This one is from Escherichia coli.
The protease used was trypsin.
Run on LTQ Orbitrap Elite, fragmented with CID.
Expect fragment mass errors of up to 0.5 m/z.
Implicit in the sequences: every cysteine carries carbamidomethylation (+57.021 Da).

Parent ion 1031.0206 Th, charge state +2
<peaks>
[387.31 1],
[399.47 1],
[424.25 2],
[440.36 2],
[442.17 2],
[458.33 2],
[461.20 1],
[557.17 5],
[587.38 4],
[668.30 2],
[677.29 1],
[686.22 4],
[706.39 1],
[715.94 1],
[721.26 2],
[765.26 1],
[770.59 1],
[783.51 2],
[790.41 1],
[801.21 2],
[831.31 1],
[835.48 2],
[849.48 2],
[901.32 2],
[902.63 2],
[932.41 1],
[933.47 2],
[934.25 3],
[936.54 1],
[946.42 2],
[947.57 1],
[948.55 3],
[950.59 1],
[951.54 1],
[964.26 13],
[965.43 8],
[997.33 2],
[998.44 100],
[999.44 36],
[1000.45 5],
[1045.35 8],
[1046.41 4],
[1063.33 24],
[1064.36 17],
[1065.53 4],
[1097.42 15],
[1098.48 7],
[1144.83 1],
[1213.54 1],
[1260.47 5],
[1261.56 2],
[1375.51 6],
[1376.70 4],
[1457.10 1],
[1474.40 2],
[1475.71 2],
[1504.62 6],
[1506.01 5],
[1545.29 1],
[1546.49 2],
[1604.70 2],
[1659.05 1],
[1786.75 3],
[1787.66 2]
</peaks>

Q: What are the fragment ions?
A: 557.17 = b6 | 587.38 = y6 | 686.22 = b7 | 801.21 = b8 | 901.32 = y8 | 964.26 = b9 | 965.43 = b9 M+1 | 998.44 = y9 | 999.44 = y9 M+1 | 1045.35 = b10-18 | 1046.41 = b10-18 M+1 | 1063.33 = b10 | 1064.36 = b10 M+1 | 1097.42 = y10 | 1098.48 = y10 M+1 | 1260.47 = y11 | 1261.56 = y11 M+1 | 1375.51 = y12 | 1376.70 = y12 M+1 | 1504.62 = y13 | 1786.75 = b16 | 1787.66 = b16 M+1

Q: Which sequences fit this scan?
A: {"DSALAVEDYVPWQALQGAK": 0.99}

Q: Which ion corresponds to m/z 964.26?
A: m/z 964.26: b9, the first 9 residues (DSALAVEDY), charge 1+.

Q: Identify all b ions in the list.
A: b6, b7, b8, b9, b10 and b16.

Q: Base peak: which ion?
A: Peak at m/z 998.44, assigned y9: the last 9 residues (PWQALQGAK), charge 1+.